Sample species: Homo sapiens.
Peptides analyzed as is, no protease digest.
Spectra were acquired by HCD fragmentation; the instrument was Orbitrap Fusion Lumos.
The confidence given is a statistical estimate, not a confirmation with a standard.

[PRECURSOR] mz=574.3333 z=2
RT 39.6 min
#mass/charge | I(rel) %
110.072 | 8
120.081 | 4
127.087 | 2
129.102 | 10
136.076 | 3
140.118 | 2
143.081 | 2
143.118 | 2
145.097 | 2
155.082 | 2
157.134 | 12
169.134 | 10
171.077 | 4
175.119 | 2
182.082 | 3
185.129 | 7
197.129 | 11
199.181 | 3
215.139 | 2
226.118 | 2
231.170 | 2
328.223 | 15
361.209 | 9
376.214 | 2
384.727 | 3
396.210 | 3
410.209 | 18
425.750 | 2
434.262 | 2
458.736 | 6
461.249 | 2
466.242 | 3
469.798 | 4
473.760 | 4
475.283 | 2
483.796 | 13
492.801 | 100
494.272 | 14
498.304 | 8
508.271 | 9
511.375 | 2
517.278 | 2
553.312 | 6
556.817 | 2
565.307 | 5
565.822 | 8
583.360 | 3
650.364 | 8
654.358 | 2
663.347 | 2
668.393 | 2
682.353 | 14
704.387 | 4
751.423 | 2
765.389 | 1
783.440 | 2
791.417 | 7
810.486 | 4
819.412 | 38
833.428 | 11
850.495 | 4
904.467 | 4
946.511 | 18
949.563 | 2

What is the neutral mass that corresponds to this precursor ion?
The neutral mass is 1146.652 Da, from (m/z − 1.00728) × 2.

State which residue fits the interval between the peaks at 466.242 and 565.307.
It works out to 99.065, which fits valine (V) (residue mass 99.068).

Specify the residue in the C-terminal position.
Y = tyrosine.

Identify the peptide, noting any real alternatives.
AIIERVQRY [confident]

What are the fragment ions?
immonium Y at 136.076 | a2 at 157.134 | y1 at 182.082 | b2 at 185.129 | y5++ at 361.209 | y3 at 466.242 | y7-NH3++ at 473.760 | b8-NH3++ at 475.283 | b8++ at 483.796 | internal-IERV at 498.304 | y4 at 565.307 | parent-NH3++ at 565.822 | b5 at 583.360 | y5-NH3 at 704.387 | b7 at 810.486 | y6-NH3 at 833.428 | y7-NH3 at 946.511 | b8-NH3 at 949.563

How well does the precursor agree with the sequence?
Expected m/z 574.3327; deviation +1.0 ppm.

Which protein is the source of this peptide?
Eukaryotic translation initiation factor 3 subunit C-like protein (EIF3CL, B5ME19), residues 482 to 490 (not unique: other genes encoding it, 1).

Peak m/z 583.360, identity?
The identity of the m/z 583.360 peak is b5: the first 5 residues (AIIER), charge 1+.

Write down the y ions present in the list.
y1, y3, y4 and y5.